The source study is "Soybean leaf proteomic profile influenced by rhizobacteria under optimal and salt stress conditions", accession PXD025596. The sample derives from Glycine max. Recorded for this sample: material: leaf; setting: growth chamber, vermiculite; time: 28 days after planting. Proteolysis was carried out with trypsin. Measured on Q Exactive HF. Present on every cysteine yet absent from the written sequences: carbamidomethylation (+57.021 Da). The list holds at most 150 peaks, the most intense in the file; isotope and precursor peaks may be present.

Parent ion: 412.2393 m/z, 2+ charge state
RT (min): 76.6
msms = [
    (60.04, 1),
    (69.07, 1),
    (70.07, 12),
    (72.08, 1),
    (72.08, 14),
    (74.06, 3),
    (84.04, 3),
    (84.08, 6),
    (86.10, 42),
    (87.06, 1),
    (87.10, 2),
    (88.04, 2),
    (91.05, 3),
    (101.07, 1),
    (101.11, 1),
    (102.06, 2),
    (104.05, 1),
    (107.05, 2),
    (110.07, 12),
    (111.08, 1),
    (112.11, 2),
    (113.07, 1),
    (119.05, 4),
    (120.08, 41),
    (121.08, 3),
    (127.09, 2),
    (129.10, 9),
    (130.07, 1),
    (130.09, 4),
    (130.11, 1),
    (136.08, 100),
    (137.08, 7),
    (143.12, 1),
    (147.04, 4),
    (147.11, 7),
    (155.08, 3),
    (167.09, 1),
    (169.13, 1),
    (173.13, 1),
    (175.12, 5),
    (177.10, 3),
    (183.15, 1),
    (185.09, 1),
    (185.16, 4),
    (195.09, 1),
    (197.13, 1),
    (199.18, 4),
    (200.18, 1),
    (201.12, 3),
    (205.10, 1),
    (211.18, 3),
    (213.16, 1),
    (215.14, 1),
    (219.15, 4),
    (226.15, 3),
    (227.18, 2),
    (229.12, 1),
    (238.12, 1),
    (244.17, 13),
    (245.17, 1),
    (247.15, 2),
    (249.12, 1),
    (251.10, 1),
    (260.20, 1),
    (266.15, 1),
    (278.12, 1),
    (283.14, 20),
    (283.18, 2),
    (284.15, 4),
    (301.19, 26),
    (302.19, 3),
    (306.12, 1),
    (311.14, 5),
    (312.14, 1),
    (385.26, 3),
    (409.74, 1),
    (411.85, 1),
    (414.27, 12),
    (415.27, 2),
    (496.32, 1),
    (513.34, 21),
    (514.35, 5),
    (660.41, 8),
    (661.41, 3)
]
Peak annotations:
147.11  y1
244.17  y2
301.19  y3
414.27  y4
513.34  y5
660.41  y6
311.14  b2
129.10  y1-18
130.09  y1-17
226.15  y2-18
283.18  y3-18
283.14  a2
127.09  internal-GP-28
155.08  internal-GP
185.16  internal-VL-28
213.16  internal-VL
219.15  internal-FV-28
247.15  internal-FV
70.07  immonium P
72.08  immonium V
84.08  immonium K-17
86.10  immonium L/I
101.11  immonium K
120.08  immonium F
136.08  immonium Y
87.10  immonium L/I iso1
121.08  immonium F iso1
130.11  y1-18 iso1
137.08  immonium Y iso1
245.17  y2 iso1
284.15  a2 iso1
302.19  y3 iso1
312.14  b2 iso1
415.27  y4 iso1
514.35  y5 iso1
661.41  y6 iso1
Candidate peptides: {"YFVLGPK": 0.99}
Elemental formula: C42H62N8O9
Calculated mass: 822.4640 Da
Cleavages seen: 6 of 6
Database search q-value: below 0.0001
Organism: Glycine max
Residues the ladder does not order: none